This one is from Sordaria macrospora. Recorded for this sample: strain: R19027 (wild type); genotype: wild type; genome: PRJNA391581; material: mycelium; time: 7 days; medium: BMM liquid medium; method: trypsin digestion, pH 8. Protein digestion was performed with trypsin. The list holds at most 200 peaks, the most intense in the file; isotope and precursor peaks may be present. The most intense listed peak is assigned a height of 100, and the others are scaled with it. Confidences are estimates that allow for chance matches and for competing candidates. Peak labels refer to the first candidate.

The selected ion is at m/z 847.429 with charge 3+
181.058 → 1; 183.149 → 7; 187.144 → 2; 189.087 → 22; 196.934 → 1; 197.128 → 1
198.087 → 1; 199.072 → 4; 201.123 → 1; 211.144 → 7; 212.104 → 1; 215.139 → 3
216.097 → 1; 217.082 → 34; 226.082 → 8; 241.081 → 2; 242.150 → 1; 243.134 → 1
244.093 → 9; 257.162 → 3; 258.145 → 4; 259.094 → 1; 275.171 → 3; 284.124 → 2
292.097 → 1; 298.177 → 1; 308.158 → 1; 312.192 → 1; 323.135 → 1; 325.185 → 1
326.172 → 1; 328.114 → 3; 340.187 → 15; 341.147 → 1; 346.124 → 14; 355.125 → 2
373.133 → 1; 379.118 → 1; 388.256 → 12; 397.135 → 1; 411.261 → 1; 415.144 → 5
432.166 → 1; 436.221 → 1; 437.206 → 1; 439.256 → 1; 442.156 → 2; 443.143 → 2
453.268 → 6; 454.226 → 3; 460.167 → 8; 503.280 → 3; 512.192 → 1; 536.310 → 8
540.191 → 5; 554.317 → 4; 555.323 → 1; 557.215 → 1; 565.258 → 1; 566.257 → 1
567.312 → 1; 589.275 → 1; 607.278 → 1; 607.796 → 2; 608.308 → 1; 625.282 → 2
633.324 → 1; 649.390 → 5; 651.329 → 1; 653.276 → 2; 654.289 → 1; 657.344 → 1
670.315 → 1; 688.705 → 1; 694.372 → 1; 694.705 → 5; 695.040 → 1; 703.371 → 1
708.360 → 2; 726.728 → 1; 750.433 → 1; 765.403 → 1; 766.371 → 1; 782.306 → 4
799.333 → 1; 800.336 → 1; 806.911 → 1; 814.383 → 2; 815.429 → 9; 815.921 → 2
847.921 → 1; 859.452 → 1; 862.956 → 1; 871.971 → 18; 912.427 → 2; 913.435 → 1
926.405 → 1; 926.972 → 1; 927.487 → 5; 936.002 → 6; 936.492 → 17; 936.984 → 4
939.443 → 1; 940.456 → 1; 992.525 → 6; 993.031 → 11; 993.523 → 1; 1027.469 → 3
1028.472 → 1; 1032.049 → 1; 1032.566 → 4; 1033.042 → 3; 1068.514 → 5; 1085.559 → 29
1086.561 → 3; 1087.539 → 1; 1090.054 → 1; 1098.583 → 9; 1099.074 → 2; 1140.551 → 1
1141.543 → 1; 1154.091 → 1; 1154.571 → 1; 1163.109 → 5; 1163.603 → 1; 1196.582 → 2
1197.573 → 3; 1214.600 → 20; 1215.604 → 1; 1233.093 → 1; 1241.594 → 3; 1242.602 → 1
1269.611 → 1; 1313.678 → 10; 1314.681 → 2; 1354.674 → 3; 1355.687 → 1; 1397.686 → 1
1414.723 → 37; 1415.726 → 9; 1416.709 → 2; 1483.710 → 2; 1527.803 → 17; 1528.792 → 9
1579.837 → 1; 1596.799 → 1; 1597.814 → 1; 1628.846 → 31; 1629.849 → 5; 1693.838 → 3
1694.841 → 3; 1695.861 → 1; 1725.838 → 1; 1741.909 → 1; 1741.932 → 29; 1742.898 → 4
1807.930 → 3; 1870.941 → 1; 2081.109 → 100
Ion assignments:
m/z 2081.109: y18
m/z 1414.723: y12
m/z 217.082: b2
m/z 1628.846: y14
m/z 1085.559: y9
m/z 1741.932: y15
m/z 189.087: a2
m/z 1214.600: y10
m/z 1527.803: y13
m/z 340.187: int(PLE)
m/z 346.124: b3
m/z 388.256: y3
m/z 993.031: y17^2 13C
m/z 1313.678: y11
m/z 244.093: int(EN)
m/z 1415.726: y12 13C
m/z 460.167: b4
m/z 226.082: int(EN-H2O)
m/z 183.149: int(PL-CO)
m/z 211.144: int(PL)
m/z 936.002: y16^2
m/z 992.525: y17^2
m/z 453.268: int(PLEL)
m/z 540.191: b5-NH3
m/z 1629.849: y14 13C
m/z 1068.514: y9-NH3
m/z 927.487: y16-NH3^2
m/z 782.306: b7-NH3
m/z 554.317: int(PLELT)
m/z 199.072: b2-H2O
m/z 258.145: y2-NH3
m/z 1086.561: y9 13C
m/z 503.280: y4
m/z 275.171: y2
m/z 257.162: y2-H2O
m/z 328.114: b3-H2O
m/z 454.226: int(ENPL)
m/z 1197.573: b21^2
m/z 215.139: int(LT)
m/z 443.143: b4-NH3
m/z 442.156: b4-H2O
m/z 187.144: int(LT-CO)
m/z 653.276: b6-NH3
m/z 607.796: y10^2
m/z 1314.681: y11 13C
m/z 1196.582: y10-H2O
m/z 355.125: int(EEN-H2O)
m/z 912.427: b8
m/z 241.081: int(EE-H2O)
m/z 1397.686: y12-NH3
m/z 859.452: y7
m/z 1870.941: y16
m/z 326.172: int(VEP)
m/z 242.150: int(LQ)
m/z 1215.604: y10 13C
m/z 657.344: y11^2
m/z 325.185: int(NPL)
m/z 926.972: y16-H2O^2
m/z 1154.091: y20-NH3^2
m/z 799.333: b7
m/z 259.094: int(EE)
m/z 212.104: int(NP)
m/z 243.134: int(LE)
m/z 201.123: int(TV)
m/z 216.097: int(EN-CO)
m/z 323.135: int(ENP-H2O)
m/z 1032.049: y18-H2O^2
m/z 862.956: y15-NH3^2
m/z 670.315: b6
m/z 341.147: int(ENP)
m/z 557.215: b5
m/z 197.128: int(LT-H2O)
m/z 703.371: y6
m/z 308.158: y5-NH3^2
m/z 373.133: int(EEN)
m/z 800.336: b7 13C
m/z 913.435: b8 13C
m/z 555.323: int(PLELT) 13C
Call: SEENPLELTITVEPERAEDLQK
Assignment confidence: 0.99
Next best: none found
Modified residues: none | Chemical formula: C108H178N28O42 | Monoisotopic mass: 2539.2653 Da | Matched intensity: 75% | Bonds covered: 18 of 21 | Protein match: Ribosome recycling factor domain-containing protein (SMACR_08063, A0A8S8ZTE8) | Position in protein: 221-242 | Neutral mass: 2539.265 Da | Order not fixed by the main ion series: S1-E2, P14-E15, A17-E18